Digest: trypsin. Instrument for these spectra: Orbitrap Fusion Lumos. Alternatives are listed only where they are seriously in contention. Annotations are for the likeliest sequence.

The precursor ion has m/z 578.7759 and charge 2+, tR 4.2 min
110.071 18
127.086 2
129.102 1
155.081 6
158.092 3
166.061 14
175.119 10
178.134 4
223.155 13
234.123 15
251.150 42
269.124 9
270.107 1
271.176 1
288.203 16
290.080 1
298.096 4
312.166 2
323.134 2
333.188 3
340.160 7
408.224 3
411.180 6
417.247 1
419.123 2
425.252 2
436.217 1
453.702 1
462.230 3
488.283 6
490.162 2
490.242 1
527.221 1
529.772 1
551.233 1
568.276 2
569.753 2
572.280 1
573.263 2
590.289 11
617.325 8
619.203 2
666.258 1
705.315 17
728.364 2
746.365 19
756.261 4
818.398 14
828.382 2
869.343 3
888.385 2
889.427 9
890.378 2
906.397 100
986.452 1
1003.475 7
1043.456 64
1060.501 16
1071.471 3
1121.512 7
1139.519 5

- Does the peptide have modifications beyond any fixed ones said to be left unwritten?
  Yes, this peptide carries carbamidomethylation on C3.

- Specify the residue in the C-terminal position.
  That is arginine (R).

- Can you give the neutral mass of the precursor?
  By the relation M = (m/z − 1.00728) × 2, M is 1155.537 Da.

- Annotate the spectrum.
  [(175.119, "y1+"), (288.203, "y2+"), (417.247, "y3+"), (488.283, "y4+"), (617.325, "y5+"), (746.365, "y6+"), (906.397, "y7+"), (453.702, "y7++"), (1043.456, "y8+"), (251.150, "b2+"), (411.180, "b3+"), (869.343, "b7+"), (158.092, "y1-NH3+"), (271.176, "y2-NH3+"), (888.385, "y7-H2O+"), (223.155, "a2+"), (290.080, "int. C(cam)E"), (298.096, "int. HC(cam)"), (419.123, "int. C(cam)EE"), (490.162, "int. C(cam)EEA"), (110.071, "imm. H")]

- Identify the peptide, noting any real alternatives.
  #1 LHC(cam)EEAELR: 99%

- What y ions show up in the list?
  y1, y2, y3, y4, y5, y6, y7 and y8.